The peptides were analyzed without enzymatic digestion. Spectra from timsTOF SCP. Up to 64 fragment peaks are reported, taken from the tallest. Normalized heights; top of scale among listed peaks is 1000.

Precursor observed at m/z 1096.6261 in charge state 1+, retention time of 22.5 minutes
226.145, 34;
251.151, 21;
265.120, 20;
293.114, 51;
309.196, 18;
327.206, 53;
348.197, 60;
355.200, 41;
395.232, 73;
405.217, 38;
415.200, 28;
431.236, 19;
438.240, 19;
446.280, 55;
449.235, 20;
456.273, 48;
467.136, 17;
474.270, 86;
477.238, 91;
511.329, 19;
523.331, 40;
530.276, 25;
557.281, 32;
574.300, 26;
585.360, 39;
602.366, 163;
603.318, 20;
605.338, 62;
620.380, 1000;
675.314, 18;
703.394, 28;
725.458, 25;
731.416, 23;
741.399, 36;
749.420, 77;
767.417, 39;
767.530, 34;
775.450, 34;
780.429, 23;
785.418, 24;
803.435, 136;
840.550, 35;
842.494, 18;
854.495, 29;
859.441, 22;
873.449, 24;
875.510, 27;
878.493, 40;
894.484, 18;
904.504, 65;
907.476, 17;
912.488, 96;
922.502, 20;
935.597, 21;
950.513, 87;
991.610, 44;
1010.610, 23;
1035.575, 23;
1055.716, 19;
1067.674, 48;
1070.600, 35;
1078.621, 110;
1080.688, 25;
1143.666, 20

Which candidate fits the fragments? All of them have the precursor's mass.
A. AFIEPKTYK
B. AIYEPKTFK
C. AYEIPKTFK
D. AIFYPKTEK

Option: B; peptide: AIYEPKTFK. The number of matched b and y ions is 2 for A, 10 for B, 7 for C and 3 for D.

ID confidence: 99%
Assignments: y_3 +TFK 395.232, y_4 +K 523.331, y_5 +P 620.380, y_6 +E 749.420, y_7 +Y 912.488, b_3 +AIY 348.197, b_4 +E 477.238, b_5 +P 574.300, b_7 +KT 803.435, b_8 +F 950.513, y_5-18 602.366, y_6-18 731.416, y_7-18 894.484, b_7-18 785.418, a_7 775.450, a_8 922.502, precursor-18 1078.621, int YE-28 265.120, int YE 293.114, int PKT-18 309.196, int PKT 327.206, int EPK 355.200, int PKTF 474.270